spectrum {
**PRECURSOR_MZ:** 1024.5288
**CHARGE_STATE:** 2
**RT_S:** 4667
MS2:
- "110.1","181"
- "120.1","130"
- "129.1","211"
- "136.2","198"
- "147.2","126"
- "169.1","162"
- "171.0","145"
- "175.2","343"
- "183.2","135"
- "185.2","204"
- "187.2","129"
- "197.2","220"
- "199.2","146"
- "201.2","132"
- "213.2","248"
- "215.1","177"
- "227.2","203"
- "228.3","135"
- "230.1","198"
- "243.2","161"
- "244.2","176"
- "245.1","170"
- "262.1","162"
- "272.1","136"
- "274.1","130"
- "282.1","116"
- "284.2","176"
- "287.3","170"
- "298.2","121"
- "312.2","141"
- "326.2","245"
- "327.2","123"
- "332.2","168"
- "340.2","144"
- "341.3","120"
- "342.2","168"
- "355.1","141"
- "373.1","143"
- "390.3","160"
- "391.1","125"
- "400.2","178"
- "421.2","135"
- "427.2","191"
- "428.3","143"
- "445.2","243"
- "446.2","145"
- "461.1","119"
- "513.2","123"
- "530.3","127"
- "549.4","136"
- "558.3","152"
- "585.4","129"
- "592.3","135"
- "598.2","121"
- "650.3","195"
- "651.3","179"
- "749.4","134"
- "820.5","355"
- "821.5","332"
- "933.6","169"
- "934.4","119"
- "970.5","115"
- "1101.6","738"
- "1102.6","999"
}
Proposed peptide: ITDDLM(ox)NQPAIAVTQFVR
Probability: 99%
Close rivals: none close
Mass error: +1.1 ppm
Intensity explained: 31%
Cleavages seen: 12 of 17
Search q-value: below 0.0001
Measured neutral mass: 2047.043 Da
Ions assigned: Imm-F at 120.1 | y1 at 175.2 | a2 at 187.2 | b2 at 215.1 | y2 at 274.1 | b3-H2O at 312.2 | y3 at 421.2 | b4-H2O at 427.2 | b4 at 445.2 | a5 at 530.3 | y4 at 549.4 | b5 at 558.3 | y5 at 650.3 | y6 at 749.4 | y7 at 820.5 | y8 at 933.6 | y8 13C at 934.4 | y10 at 1101.6

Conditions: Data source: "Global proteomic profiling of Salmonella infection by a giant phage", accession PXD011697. The sample originates from Salmonella phage SPN3US. Sample details: material: cells; medium: M9CA medium with glucose. The digestion used trypsin. The mass spectrometer was Orbitrap Fusion Lumos. Fragment masses are of low resolution, good to about 0.5 m/z.